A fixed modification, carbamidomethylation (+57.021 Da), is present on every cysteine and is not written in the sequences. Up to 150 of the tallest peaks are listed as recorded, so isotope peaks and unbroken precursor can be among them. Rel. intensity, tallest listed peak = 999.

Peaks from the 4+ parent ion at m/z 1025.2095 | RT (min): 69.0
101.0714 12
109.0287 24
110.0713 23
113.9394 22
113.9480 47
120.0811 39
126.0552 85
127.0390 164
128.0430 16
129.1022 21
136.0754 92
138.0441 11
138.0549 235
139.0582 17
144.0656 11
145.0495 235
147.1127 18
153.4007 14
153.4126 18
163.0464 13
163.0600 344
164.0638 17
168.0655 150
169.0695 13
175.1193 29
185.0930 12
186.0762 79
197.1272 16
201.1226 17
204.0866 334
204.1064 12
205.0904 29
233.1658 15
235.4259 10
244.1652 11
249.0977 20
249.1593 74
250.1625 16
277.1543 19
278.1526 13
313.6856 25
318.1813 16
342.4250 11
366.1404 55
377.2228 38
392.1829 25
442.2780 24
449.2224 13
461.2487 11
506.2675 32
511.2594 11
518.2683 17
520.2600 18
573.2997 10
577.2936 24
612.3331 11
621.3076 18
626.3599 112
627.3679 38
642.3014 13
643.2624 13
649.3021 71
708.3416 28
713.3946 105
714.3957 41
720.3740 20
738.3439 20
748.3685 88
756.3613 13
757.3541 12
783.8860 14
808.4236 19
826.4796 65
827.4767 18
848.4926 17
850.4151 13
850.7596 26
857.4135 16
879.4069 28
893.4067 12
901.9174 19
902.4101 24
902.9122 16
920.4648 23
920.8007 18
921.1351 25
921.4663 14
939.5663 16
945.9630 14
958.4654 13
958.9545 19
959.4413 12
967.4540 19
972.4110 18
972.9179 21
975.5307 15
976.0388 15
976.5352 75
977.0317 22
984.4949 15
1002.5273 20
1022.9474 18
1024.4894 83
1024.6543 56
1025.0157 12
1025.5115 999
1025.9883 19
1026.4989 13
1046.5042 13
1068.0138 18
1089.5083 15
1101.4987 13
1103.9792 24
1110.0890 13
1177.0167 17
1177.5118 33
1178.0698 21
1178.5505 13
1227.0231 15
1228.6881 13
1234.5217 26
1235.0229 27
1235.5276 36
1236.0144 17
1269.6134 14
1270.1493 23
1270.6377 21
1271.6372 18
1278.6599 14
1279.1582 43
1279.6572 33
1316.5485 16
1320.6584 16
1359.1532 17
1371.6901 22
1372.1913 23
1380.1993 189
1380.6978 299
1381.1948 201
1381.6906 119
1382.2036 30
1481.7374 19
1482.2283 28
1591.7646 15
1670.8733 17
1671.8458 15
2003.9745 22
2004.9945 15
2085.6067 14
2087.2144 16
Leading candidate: SN(HexNAc2Hex7)HTIWFGHFTTSTILSPSPGIR with an M+1 precursor
How sure: fairly high
Chemical formula: C175H270N34O78 | Calculated monoisotopic mass: 4095.8206 Da | Cleavages seen: 9 of 22 | Species: Homo sapiens | Precursor neutral mass: 4096.809 Da (M+1 peak) | Residues whose order the peaks leave open: S1-I5, W6-F7, G8-T11, T12-T14, P18-S19, P20-I22
Fragment annotation:
110.07 → imm. H
120.08 → imm. F
138.05 → HexNAc fragment oxonium
139.06 → HexNAc fragment oxonium iso1
168.07 → HexNAc-2H2O oxonium
169.07 → HexNAc-2H2O oxonium iso1
175.12 → y1
186.08 → HexNAc-H2O oxonium
204.09 → HexNAc oxonium
205.09 → HexNAc oxonium iso1
313.69 → y6(2+)
366.14 → HexHexNAc oxonium
442.28 → y4
626.36 → y6
627.37 → y6 iso1
713.39 → y7
714.40 → y7 iso1
826.48 → y8
827.48 → y8 iso1
857.41 → b15-NH3(2+)
920.46 → Y1(3+)
920.80 → Y1(3+) iso1
921.14 → Y1(3+) iso2
921.47 → Y1(3+) iso3
939.57 → y9
1002.53 → y18(2+)
1228.69 → y12
1278.66 → Y0(2+)
1279.16 → Y0(2+) iso1
1279.66 → Y0(2+) iso2
1380.20 → Y1(2+)
1380.70 → Y1(2+) iso1
1381.19 → Y1(2+) iso2
1381.69 → Y1(2+) iso3
1481.74 → Y2(2+)
1482.23 → Y2(2+) iso1
1670.87 → y16

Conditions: The analysed material came from Homo sapiens. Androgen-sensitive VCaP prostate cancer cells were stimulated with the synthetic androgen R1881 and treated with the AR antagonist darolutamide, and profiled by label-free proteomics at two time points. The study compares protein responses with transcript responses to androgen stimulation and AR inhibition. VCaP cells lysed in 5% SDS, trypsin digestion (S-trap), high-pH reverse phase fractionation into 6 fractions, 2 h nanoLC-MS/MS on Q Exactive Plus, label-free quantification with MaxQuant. Sample details: strain: VCaP; material: prostate cancer cell line. The enzyme used for digestion was trypsin. Acquisition details: instrument Q Exactive Plus, fragmentation HCD.